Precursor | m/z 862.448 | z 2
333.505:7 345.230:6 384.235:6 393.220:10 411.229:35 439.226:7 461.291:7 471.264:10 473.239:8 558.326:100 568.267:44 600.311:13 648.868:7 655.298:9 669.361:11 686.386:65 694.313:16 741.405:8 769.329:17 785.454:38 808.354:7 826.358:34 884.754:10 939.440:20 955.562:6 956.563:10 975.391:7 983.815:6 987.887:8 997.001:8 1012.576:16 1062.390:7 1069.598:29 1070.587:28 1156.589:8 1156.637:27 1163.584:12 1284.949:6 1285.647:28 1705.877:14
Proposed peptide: not identified

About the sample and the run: enzyme=trypsin.